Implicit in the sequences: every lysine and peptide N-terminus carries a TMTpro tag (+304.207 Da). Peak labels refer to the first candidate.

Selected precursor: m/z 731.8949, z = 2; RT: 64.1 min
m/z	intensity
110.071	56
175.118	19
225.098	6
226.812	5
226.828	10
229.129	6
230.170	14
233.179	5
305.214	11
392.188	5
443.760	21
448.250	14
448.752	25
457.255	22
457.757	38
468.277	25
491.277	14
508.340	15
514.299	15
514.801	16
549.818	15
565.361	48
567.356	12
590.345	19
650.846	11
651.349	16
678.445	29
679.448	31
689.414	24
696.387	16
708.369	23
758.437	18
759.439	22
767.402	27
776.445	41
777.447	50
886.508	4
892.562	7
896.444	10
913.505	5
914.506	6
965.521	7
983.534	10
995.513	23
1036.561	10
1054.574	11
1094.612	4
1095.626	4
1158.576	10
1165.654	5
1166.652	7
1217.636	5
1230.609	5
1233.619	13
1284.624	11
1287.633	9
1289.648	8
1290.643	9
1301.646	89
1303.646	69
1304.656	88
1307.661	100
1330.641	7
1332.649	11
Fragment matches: 175.118 (y1), 229.129 (y2-NH3), 305.214 (whole tag), 392.188 (y3-NH3), 468.277 (b1), 696.387 (b3), 767.402 (y7), 896.444 (y8), 965.521 (b6-H2O), 983.534 (b6), 995.513 (y9), 1036.561 (b7-H2O), 1054.574 (b7), 1217.636 (b8)
Best hit: YVESLSAYAR
P(correct): 0.90
Error: -2.5 ppm
Matched intensity: 14%
Bonds covered: 7 of 9
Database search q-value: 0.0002
Another precursor seems to contribute: GEVVSHIASDNVLGGK, 3+, precursor 730.75. Ions: 491.277 (b2), 508.340 (y2), 565.361 (y3), 590.345 (b3), 678.445 (y4), 689.414 (b4), 776.445 (b5), 913.505 (b6)

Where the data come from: The sample under study is from Bdellovibrio bacteriovorus HD100. Recorded for this sample: strain: HD100 and K-12 MG1655; material: cell pellet; genotype: wild type; medium: Ca/HEPES buffer. Digest: trypsin. Instrument of acquisition: Orbitrap Fusion Lumos.